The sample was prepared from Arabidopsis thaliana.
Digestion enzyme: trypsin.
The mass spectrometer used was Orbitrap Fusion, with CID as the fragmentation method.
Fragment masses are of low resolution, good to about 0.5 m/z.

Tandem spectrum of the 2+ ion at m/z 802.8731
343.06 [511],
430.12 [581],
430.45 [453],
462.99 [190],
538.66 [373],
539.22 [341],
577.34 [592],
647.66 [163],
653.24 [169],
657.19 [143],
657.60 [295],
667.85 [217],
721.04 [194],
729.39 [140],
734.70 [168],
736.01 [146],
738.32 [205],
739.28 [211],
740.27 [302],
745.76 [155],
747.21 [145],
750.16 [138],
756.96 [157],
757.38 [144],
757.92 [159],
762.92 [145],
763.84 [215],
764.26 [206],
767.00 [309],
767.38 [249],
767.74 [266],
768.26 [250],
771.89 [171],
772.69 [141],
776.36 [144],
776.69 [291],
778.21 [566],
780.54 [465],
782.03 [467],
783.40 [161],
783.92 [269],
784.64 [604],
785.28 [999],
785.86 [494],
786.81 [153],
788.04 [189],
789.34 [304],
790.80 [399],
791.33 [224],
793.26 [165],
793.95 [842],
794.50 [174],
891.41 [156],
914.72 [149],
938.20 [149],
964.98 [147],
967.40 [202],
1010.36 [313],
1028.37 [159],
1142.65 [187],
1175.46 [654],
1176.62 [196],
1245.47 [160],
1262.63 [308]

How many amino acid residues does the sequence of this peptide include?
14 amino acid residues.

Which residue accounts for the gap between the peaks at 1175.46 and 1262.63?
Observed difference: 87.17. Matching residue: serine (S). Residue mass: 87.03.

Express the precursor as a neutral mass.
The neutral mass is 1603.732 Da, from (m/z − 1.00728) × 2.

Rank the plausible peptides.
* [Acetyl]-SGLYNNSSYFSPAR (prob. 99%)

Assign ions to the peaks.
793.95 → precursor-18^2
1175.46 → b10
577.34 → y5 or b5
430.12 → y4
778.21 → b7
343.06 → y3
1262.63 → b11
740.27 → y6
738.32 → y13^2
1176.62 → b10+i
462.99 → b4
1142.65 → y10
653.24 → y11^2
1245.47 → b11-17
1028.37 → y9 or b9

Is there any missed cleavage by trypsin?
Missed sites: 0.

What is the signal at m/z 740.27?
m/z 740.27: y6, the last 6 residues (YFSPAR), charge 1+.

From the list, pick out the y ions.
y3, y4, y6, y10, y11 and y13.